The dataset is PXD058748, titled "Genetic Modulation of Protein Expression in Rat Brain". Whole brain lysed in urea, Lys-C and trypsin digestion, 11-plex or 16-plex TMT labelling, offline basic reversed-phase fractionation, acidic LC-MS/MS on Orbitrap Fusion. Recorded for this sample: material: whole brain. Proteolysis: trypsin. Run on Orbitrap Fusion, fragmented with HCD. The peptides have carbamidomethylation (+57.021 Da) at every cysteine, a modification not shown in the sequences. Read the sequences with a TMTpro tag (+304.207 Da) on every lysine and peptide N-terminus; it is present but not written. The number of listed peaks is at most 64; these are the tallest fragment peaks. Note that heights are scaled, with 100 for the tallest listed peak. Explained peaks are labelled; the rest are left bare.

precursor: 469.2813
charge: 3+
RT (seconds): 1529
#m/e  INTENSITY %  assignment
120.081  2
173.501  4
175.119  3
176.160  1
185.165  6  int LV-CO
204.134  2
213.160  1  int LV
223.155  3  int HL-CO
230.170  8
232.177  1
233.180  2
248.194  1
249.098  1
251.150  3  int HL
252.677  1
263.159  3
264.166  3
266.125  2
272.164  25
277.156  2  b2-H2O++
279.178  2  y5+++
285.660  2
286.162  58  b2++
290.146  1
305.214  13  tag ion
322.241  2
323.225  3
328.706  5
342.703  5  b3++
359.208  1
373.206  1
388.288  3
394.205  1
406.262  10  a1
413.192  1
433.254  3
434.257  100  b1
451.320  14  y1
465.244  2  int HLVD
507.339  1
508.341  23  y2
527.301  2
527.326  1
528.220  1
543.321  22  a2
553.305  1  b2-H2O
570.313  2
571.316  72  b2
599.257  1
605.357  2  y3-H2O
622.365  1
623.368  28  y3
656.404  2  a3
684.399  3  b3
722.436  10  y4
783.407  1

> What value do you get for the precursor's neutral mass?
First m/z − 1.00728, then × 3: 1404.822 Da.

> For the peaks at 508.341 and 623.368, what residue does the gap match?
Taking the difference yields 115.027, in agreement with aspartate (D), residue mass 115.027.

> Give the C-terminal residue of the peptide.
Residue: lysine (K).

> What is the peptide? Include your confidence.
EHLVDGK
How sure: 99%